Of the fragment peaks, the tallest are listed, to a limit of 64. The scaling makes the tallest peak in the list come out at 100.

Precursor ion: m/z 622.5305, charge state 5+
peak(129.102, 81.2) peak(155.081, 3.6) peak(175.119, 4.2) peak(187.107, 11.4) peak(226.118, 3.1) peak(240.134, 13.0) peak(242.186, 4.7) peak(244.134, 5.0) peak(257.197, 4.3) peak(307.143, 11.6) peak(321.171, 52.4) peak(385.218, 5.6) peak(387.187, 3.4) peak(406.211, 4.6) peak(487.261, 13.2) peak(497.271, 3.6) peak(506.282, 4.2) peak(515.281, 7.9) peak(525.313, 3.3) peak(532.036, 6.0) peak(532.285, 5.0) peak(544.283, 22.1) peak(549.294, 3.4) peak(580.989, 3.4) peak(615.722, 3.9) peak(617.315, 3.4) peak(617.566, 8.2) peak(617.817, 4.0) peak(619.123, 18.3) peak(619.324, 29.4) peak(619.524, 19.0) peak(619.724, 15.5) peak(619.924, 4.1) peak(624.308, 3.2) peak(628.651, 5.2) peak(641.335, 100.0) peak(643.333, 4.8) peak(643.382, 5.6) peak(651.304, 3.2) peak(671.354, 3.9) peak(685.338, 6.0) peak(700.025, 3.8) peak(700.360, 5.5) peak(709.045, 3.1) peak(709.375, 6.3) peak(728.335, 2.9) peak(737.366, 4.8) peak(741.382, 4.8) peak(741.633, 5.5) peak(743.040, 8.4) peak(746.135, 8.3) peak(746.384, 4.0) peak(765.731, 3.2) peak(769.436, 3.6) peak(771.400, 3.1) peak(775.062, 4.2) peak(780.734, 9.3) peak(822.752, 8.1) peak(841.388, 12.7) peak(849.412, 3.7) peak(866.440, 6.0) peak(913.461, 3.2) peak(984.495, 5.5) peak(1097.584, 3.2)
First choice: KEEKKPEDIKKEEKDQDELKPGPTNR (0.99)
Molecular formula: C132H222N38O48 | Bonds covered: 14 of 25 | Species: Homo sapiens | Measured neutral mass: 3107.616 Da | Order taken from the database: K1-E3, P6-D8, K11-K14, D15-D17, P23-N25
Marked peaks:
  641.335 y6
  321.171 y6^2+
  619.324 prec-NH3^5+ isotope
  544.283 y5
  619.524 prec-NH3^5+ 2nd isotope
  619.123 prec-NH3^5+
  619.724 prec-NH3^5+ 3rd isotope
  487.261 y4
  240.134 b2-H2O
  780.734 b19^3+
  743.040 b18^3+
  822.752 y21^3+
  515.281 b4
  709.375 y18^3+ isotope
  685.338 y12^2+
  385.218 y7^2+
  643.382 b5
  700.360 b17^3+ isotope
  984.495 b8
  628.651 y16^3+
  244.134 y4^2+
  242.186 IK internal
  257.197 KK internal
  506.282 y9^2+
  175.119 y1
  671.354 y17^3+
  700.025 b17^3+
  769.436 y7
  155.081 PG internal
  497.271 b4-H2O
  549.294 b9^2+
  387.187 b3
  624.308 y6-NH3
  1097.584 b9
  709.045 y18^3+

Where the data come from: The sample originates from Homo sapiens. Sample details: clinical group: histologically normal; time: fetal; material: liver; extract: basic reversed-phase peptide fractionation; method: basic reversed-phase fractionation, LTQ Orbitrap Elite; fraction: 18. Peptides were produced with trypsin as the protease. Dissociation method: HCD.